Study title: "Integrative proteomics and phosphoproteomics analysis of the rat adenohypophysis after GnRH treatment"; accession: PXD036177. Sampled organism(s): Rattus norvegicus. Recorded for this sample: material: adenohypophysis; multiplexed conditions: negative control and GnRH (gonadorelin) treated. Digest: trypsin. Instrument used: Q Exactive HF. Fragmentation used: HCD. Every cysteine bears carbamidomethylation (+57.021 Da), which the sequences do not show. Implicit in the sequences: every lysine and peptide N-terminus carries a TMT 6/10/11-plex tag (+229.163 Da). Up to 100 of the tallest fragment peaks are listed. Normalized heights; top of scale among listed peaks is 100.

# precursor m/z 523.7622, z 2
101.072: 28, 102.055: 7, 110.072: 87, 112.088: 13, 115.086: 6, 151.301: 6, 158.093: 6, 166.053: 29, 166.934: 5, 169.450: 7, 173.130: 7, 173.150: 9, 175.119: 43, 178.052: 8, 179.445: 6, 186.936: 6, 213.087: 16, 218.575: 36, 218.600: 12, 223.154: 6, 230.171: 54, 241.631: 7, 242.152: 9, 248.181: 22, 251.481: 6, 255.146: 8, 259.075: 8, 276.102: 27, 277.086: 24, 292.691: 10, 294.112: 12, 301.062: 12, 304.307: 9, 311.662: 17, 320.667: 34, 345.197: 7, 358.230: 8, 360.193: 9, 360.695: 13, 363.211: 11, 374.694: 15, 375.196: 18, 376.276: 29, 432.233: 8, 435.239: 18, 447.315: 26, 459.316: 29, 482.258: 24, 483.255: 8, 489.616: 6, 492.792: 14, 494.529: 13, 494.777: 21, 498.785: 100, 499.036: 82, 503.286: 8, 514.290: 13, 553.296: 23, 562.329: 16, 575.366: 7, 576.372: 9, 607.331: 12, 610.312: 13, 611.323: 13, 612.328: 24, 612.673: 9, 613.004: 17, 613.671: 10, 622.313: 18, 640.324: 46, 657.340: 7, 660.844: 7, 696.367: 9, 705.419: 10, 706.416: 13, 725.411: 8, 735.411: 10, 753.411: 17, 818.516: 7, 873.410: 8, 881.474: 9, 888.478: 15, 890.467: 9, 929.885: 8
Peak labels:
- 110.072: Imm-H
- 230.171: tag ion
- 640.324: b4
- 320.667: b4^2
- 166.053: y1
- 101.072: Imm-Q
- 276.102: y2-H2O
- 612.328: a4
- 482.258: b2
- 277.086: y2-NH3
- 553.296: b3
- 622.313: b4-H2O
- 311.662: b4-H2O^2
- 753.411: b5
- 294.112: y2
- 735.411: b5-H2O
- 881.474: b6
- 725.411: a5
- 432.233: b6-H2O^2
- 102.055: y1-CH4SO
- 345.197: b1
Candidate peptides: {"DHASIQM(ox)": 0.99}
Chemical formula: C40[13C]4H72N11[15N]O15S | Precursor error: +3.2 ppm | Share of listed intensity explained: 36% | Bond coverage: 6 of 6 | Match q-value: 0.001 | Residues whose order the peaks leave open: none